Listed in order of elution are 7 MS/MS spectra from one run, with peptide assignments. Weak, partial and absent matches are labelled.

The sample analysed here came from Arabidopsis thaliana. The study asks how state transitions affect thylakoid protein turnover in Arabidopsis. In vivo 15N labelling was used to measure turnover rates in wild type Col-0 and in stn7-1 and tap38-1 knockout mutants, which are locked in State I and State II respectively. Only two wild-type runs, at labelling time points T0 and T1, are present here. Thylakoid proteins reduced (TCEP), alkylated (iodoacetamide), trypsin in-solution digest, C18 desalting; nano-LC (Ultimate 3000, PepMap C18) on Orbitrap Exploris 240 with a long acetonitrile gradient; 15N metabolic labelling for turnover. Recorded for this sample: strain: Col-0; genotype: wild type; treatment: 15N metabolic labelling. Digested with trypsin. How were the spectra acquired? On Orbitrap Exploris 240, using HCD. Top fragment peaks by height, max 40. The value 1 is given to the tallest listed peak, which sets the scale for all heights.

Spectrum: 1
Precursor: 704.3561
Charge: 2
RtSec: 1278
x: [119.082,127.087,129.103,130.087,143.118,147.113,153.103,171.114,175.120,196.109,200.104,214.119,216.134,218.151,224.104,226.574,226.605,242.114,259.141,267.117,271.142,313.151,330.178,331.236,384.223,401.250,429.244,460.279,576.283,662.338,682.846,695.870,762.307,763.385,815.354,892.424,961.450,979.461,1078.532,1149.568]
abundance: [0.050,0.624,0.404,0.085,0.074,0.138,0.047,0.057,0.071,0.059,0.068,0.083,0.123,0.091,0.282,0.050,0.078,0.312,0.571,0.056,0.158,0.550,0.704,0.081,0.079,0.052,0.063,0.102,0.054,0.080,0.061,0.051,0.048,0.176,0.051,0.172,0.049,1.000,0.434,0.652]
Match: [Carbamyl]-SKAVSETSDELAK 0.75 or SK[Carbamyl]AVSETSDELAK 0.10
The fragments leave the site open.
Marked peaks for the leading candidate:
ion	m/z
y1-H2O	129.103
y1-NH3	130.087
internal AV-CO	143.118
y1	147.113
internal AV	171.114
y2	218.151
b2-NH3	242.114
b2	259.141
b3-NH3	313.151
b3	330.178
y3	331.236
a4	401.250
b4	429.244
y4	460.279
y6	662.338
y7	763.385
y8	892.424
y9-H2O	961.450
y9	979.461
y10	1078.532
y11	1149.568

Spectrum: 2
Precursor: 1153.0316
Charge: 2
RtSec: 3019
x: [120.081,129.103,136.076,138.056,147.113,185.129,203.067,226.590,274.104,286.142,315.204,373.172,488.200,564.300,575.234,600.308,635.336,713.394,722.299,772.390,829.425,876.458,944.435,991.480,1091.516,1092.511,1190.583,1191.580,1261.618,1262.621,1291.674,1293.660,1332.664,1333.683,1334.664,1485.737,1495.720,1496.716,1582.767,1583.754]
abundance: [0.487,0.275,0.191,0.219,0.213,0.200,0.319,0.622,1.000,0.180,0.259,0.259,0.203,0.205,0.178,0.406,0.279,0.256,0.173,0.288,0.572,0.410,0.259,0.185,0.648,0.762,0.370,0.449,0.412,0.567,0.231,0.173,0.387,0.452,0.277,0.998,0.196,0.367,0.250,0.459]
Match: SDAVDSFSYAAVFDGHAGSSSVK picked at isotope +1 0.99
Marked peaks:
ion	m/z
immonium F	120.081
y1-H2O	129.103
immonium Y	136.076
y1	147.113
b2	203.067
b3	274.104
internal DAV	286.142
y3-H2O	315.204
b4	373.172
b5	488.200
y6	564.300
b6	575.234
y7	635.336
b7	722.299
y8	772.390
y9	829.425
y10	944.435
y11	1091.516
y11+i	1092.511
y12	1190.583
y12+i	1191.580
y13	1261.618
y13+i	1262.621
y14	1332.664
y15	1495.720
y15+i	1496.716
y16	1582.767

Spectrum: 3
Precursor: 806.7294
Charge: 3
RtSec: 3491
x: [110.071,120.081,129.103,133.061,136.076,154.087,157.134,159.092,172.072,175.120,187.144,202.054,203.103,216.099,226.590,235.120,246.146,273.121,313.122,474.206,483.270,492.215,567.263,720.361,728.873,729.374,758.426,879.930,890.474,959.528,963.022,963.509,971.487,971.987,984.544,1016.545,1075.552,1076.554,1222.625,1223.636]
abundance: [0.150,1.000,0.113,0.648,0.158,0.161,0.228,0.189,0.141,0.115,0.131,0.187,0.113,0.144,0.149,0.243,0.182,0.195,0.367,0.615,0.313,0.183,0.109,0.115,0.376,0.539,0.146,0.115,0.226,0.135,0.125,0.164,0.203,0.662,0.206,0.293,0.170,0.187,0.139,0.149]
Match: SAEYMTHAPLGSLNSVGGVATEIN 0.25 or something else 0.75
Marked peaks:
ion	m/z
immonium H	110.071
y1	133.061
immonium Y	136.076
y2	246.146
b20^2	971.987

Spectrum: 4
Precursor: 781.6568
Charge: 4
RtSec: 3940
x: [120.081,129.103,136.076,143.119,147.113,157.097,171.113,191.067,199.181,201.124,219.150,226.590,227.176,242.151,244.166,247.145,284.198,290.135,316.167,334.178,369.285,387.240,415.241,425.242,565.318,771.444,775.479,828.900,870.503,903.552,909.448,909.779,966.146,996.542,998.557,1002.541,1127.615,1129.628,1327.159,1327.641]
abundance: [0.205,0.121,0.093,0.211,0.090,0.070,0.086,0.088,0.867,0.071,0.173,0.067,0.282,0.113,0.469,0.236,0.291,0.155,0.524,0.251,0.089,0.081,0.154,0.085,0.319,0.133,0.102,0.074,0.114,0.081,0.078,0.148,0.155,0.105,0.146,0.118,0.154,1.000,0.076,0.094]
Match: LLGIEDADTPSRDDLAEALEQVNDGKIPK picked at isotope +1 0.90
Marked peaks:
ion	m/z
y1-H2O	129.103
y1	147.113
a2	199.181
b2	227.176
y2	244.166
b3	284.198
y7	771.444
y8	870.503
y25^3	909.448
y25^3+i	909.779
y27^3	966.146
y9	998.557
y10	1127.615

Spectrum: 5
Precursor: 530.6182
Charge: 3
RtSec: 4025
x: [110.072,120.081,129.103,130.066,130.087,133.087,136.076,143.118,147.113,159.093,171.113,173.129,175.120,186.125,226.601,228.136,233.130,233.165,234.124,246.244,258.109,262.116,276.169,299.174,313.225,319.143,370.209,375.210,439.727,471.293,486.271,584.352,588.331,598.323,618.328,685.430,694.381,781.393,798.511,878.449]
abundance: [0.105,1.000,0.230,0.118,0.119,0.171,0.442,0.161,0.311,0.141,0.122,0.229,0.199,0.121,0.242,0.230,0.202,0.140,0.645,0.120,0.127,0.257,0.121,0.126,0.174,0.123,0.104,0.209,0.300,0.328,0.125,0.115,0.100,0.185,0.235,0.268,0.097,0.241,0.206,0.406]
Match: IGGIAADLPYGWIDK picked at isotope +1 0.99
Marked peaks:
ion	m/z
y1-H2O	129.103
y1-NH3	130.087
immonium Y	136.076
a2	143.118
y1	147.113
immonium W	159.093
b2	171.113
b3	228.136
internal AAD	258.109
internal GGIA	299.174
y7^2	439.727
b7	598.323
y5	618.328
y6	781.393
y7	878.449

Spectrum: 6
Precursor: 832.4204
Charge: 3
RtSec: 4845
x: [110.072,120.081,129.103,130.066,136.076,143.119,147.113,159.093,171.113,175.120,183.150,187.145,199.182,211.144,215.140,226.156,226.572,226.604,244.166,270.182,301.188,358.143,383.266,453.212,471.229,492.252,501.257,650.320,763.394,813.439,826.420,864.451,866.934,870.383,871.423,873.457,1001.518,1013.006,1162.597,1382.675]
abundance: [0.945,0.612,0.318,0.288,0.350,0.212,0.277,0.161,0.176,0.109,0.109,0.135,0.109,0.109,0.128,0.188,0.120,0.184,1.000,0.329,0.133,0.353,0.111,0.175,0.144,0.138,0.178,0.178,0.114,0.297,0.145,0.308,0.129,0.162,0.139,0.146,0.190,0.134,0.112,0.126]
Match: C[Pyro-carbamidomethyl]LTLFDHPLVDSLHTIYNEPK 0.40 or something else 0.60
Marked peaks:
ion	m/z
immonium H	110.072
immonium F	120.081
y1-H2O	129.103
immonium Y	136.076
y1	147.113
internal PL-CO	183.150
internal LT-CO	187.145
internal PL	211.144
internal LT	215.140
y2-H2O	226.156
y2	244.166
b3	358.143
b4-H2O	453.212
b4	471.229
y8-H2O^2	492.252
y8^2	501.257
y5	650.320
y6	763.394
y14^2	813.439
prec-H2O^3	826.420
y7	864.451
b15^2	866.934
b7	870.383
y15-NH3^2	873.457
y8	1001.518
y17^2	1013.006

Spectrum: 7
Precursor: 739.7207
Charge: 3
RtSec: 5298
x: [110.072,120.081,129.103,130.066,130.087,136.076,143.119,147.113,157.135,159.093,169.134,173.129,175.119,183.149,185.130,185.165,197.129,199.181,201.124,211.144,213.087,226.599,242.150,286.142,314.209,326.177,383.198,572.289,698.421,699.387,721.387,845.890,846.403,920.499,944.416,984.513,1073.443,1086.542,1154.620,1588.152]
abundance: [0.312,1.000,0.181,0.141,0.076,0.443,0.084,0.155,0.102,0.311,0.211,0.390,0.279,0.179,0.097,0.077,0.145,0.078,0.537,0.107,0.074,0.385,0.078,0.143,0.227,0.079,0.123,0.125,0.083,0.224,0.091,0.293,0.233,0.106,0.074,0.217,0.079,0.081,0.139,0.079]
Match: SLLVLPPIFYEENESFYR picked at isotope +1 0.90
Marked peaks:
ion	m/z
immonium F	120.081
immonium Y	136.076
a2	173.129
y1	175.119
internal LP-CO	183.149
b2	201.124
internal LP	211.144
b3	314.209
y4	572.289
y13^2	845.890
y7	944.416